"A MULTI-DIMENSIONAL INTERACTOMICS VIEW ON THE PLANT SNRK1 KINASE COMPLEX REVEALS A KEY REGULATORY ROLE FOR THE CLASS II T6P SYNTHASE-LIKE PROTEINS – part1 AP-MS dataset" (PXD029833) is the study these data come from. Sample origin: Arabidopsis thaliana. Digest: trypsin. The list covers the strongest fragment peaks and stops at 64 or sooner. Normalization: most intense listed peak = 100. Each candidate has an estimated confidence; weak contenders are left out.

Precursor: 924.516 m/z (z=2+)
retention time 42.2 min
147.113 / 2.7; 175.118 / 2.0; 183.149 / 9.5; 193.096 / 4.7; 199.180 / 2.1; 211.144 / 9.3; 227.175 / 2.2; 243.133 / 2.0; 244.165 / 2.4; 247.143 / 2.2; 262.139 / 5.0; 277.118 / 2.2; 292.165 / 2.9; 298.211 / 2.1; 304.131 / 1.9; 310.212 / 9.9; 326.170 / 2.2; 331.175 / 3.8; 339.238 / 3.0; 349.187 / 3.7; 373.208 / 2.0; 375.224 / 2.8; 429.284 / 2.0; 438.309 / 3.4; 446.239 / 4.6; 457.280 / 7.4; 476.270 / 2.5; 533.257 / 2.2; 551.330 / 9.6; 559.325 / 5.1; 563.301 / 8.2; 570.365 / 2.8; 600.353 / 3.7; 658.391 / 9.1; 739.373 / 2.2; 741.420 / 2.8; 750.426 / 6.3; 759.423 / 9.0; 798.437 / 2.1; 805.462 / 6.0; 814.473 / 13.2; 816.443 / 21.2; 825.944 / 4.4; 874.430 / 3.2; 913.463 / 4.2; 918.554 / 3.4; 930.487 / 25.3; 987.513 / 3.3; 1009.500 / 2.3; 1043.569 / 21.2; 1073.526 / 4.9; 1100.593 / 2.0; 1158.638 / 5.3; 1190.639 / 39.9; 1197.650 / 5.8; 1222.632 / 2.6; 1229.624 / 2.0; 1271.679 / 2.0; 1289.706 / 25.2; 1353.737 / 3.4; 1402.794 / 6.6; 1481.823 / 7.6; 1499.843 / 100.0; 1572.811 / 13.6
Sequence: GYKPIVFINGPVSTLDK
Confidence: 99%
Could also be: n/a
Modifications: none | Monoisotopic mass: 1847.0193 Da | Neutral mass: 1847.017 Da | Peptide ends: one end was not made by the enzyme
Peaks accounted for:
  147.11 y1
  183.15 PI-CO internal
  193.10 a2
  211.14 PI internal
  247.14 VF internal
  262.14 y2
  292.17 YK internal
  310.21 PIV internal
  331.18 b3-H2O
  339.24 KPI internal
  349.19 b3
  375.22 y3
  438.31 KPIV internal
  446.24 b4
  457.28 PIVF internal
  476.27 y4
  559.33 b5
  563.30 y5
  570.37 PIVFI internal
  658.39 b6
  741.42 y7-H2O
  750.43 y14++
  759.42 y7
  798.44 y8-H2O
  805.46 b7
  814.47 y15++
  816.44 y8
  913.46 y9-NH3
  930.49 y9
  1043.57 y10
  1190.64 y11
  1289.71 y12
  1402.79 y13
  1481.82 y14-H2O
  1499.84 y14